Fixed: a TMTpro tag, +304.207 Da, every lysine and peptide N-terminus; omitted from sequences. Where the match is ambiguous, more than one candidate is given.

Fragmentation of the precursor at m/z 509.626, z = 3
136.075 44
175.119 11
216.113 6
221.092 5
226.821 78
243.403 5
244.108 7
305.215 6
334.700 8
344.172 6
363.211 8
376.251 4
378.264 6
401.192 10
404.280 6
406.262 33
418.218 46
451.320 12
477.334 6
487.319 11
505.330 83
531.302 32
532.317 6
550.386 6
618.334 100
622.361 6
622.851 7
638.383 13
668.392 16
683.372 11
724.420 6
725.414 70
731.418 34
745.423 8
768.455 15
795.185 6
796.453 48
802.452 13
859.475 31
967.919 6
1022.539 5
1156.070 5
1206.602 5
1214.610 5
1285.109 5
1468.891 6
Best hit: TVYGALSLGWR, probability 0.99
Mods: only the fixed ones; Formula: C65[13C]7H112N16[15N]2O18; Matched intensity: 74%; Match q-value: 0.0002; Protein's organism: Bdellovibrio bacteriovorus; Observed mass: 1525.856 Da; Residues the ladder does not order: G9-W10
Fragment annotation: 618.33: y5, 505.33: b2, 725.41: b4, 796.45: b5, 418.22: y3, 136.08: imm(Y), 731.42: y6, 406.26: b1, 531.30: y4, 859.48: y8, 668.39: b3, 768.46: a5, 802.45: y7, 175.12: y1, 487.32: b2-H2O, 401.19: y3-NH3, 244.11: internal GW, 344.17: y2-NH3, 378.26: a1, 216.11: internal GW-CO, 305.22: whole tag, 477.33: a2, 221.09: internal YG, 1022.54: y9

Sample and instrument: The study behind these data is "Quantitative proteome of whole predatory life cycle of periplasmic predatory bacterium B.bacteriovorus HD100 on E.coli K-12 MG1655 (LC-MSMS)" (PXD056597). The sample was sourced from Bdellovibrio bacteriovorus HD100. The sample: strain: HD100 and K-12 MG1655; material: cell pellet; genotype: wild type; medium: Ca/HEPES buffer. Digest: trypsin. Note that the instrument was Orbitrap Fusion Lumos.